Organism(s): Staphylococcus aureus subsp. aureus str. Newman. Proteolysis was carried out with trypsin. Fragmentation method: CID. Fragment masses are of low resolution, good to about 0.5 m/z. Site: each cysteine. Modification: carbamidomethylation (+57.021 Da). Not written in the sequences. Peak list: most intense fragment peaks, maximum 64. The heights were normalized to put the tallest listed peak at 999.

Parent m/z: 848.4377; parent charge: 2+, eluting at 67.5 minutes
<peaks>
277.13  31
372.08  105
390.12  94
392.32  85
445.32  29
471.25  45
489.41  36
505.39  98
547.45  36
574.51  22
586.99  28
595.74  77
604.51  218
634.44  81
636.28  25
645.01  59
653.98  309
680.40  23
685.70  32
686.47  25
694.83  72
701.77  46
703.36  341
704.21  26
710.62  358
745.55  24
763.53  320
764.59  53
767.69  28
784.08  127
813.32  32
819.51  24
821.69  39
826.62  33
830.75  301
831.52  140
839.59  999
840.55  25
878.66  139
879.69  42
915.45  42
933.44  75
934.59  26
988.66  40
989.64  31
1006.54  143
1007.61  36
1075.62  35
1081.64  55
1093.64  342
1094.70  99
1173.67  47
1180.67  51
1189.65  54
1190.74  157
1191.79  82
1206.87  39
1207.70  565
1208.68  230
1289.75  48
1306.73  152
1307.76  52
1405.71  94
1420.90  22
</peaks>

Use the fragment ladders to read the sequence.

With a charge of 2+, the precursor at m/z 848.4377 amounts to 1694.861 Da as a neutral molecule.

y series from the C-terminal end, starting value H2O + H+ (19.018):
y 392.32: +373.30 = a gap that this step does not resolve
y 505.39: +113.07 = L/I
y 634.44: +129.05 = E
y 763.53: +129.09 = E
y 878.66: +115.13 = D
y 1006.54: +127.88 = K/Q
y 1093.64: +87.10 = S
y 1207.70: +114.06 = N
y 1306.73: +99.03 = V
Remaining mass between the last y ion and MH+: 389.14 = a gap that this step does not resolve

b series (read from the N-terminus; start 1.007, a proton):
b2 277.13: +276.12 = possibly E + F, or E + M(+15.99), or L/I + Y
b3 390.12: +112.99 = L/I
b4 489.41: +99.29 = V
b 933.44: +444.03 = a gap that this step does not resolve

Reading, N- to C-terminus: {276.12}LVNS(K/Q)DEEL{373.30} (unresolved stretches are given as masses). Leu and Ile weigh the same, so both are written L.

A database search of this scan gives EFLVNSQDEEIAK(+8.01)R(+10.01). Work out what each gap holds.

EF weighs 276.111, for the gap of 276.12.
AK(+8.01)R(+10.01) weighs 373.256, for the gap of 373.30.
Calculated mass 1694.859 Da; observed 1694.861 Da.

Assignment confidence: 99%
Labelled peaks:
* 277.13 = b2
* 390.12 = b3
* 392.32 = y3
* 471.25 = b4-H2O
* 489.41 = b4
* 505.39 = y4
* 547.45 = y9²⁺
* 604.51 = y10²⁺
* 634.44 = y5
* 653.98 = y11²⁺
* 710.62 = y12²⁺
* 745.55 = y6-H2O
* 763.53 = y6
* 764.59 = y6 isotope
* 784.08 = y13²⁺
* 839.59 = prec-H2O²⁺
* 878.66 = y7
* 879.69 = y7 isotope
* 915.45 = b8-H2O
* 933.44 = b8
* 934.59 = b8 isotope
* 988.66 = y8-H2O
* 1006.54 = y8
* 1007.61 = y8 isotope
* 1075.62 = y9-H2O
* 1093.64 = y9
* 1094.70 = y9 isotope
* 1173.67 = b10-H2O
* 1189.65 = y10-H2O
* 1207.70 = y10
* 1208.68 = y10 isotope
* 1289.75 = y11-NH3
* 1306.73 = y11
* 1307.76 = y11 isotope